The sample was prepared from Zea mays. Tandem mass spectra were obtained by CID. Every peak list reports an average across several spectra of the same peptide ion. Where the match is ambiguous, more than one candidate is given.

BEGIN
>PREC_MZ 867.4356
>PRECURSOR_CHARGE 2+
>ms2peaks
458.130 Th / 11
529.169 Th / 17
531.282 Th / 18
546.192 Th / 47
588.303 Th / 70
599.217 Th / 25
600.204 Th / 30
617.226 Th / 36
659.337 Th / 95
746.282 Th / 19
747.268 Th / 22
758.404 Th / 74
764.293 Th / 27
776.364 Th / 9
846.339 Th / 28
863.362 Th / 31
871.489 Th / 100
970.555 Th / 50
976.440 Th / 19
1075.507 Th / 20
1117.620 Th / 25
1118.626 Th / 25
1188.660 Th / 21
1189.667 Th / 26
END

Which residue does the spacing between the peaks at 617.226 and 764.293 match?
Gap: 147.067 | Match: phenylalanine (F) | Residue mass: 147.068

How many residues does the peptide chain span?
The peptide is 17 residues long.

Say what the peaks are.
871.489 is y9; 659.337 is y7; 758.404 is y8; 588.303 is y6; 970.555 is y10; 546.192 is b5; 617.226 is b6; 863.362 is b8; 600.204 is b6-NH3; 846.339 is b8-NH3; 764.293 is b7; 1189.667 is y12 isotope; 1118.626 is y11 isotope; 599.217 is b6-H2O; 1117.620 is y11; 747.268 is b7-NH3; 1188.660 is y12; 1075.507 is b10; 976.440 is b9; 746.282 is b7-H2O; 531.282 is y5; 529.169 is b5-NH3; 458.130 is b4-NH3

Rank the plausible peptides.
EAC[Carbamidomethyl]NAAFVLVAGGLGER
Assignment confidence: confident, 99%